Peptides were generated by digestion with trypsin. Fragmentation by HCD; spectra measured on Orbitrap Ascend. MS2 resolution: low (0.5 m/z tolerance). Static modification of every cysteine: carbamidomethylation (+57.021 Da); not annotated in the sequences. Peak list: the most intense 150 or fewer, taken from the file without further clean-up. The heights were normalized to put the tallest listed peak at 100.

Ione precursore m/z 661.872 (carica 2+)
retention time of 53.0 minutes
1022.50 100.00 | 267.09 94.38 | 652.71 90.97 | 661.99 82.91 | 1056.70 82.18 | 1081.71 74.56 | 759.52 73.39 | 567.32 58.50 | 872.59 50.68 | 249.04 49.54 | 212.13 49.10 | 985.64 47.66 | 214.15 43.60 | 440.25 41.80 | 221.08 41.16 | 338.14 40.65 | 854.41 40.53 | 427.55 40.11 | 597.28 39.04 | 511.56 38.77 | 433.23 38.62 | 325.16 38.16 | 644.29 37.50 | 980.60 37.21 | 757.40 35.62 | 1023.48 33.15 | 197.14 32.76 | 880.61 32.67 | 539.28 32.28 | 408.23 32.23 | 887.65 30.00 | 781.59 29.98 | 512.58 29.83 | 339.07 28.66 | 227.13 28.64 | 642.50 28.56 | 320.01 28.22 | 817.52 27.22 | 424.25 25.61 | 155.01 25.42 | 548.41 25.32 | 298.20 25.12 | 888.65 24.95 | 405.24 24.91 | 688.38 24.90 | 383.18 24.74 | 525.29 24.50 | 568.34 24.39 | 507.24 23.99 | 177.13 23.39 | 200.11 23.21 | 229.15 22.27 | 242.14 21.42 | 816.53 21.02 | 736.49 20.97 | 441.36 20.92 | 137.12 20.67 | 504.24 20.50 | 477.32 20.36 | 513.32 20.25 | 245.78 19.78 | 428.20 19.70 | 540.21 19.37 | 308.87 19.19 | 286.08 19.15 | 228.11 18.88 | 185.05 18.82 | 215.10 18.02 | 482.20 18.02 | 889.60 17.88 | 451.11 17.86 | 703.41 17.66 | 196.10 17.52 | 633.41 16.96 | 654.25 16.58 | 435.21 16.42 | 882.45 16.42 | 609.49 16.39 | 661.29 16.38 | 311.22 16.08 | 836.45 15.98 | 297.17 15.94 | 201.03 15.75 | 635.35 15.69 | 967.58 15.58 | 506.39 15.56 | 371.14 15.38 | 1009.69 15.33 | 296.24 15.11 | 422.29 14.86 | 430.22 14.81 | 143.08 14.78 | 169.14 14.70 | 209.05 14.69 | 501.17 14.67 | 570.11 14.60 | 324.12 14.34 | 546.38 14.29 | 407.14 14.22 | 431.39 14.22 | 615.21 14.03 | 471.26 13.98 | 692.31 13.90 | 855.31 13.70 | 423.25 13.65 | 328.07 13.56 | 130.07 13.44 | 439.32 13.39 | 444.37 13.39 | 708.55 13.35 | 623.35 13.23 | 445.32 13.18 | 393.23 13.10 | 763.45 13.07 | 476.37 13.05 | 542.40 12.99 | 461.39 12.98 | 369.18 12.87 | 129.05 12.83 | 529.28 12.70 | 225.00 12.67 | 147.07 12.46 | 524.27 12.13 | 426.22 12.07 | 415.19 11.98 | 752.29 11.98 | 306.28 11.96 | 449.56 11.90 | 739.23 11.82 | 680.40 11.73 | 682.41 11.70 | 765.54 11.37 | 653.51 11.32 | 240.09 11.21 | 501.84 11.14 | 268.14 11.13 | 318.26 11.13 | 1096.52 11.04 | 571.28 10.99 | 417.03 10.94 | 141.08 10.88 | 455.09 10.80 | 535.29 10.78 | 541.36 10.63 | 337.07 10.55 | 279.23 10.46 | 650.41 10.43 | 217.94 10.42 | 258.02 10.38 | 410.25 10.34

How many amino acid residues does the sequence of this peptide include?
13 amino acid residues.

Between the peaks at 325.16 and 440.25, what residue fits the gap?
It works out to 115.09, which fits aspartate (D) (residue mass 115.03).

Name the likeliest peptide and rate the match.
QLGGSVELVDIGK[Label:13C(6)15N(2)]
Confidence in the match: 99%

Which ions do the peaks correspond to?
y1-H2O 137.12
y1 155.01
y2 212.13
a2 214.15
b2 242.14
y3 325.16
b4-H2O 338.14
a5 415.19
b5-NH3 426.22
y4 440.25
b6-H2O 524.27
b6-NH3 525.29
y5 539.28
b6 542.40
precursor-H2O²⁺ 652.71
y7 781.59
y8 880.61
y9 967.58
y11 1081.71

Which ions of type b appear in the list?
b2 and b6.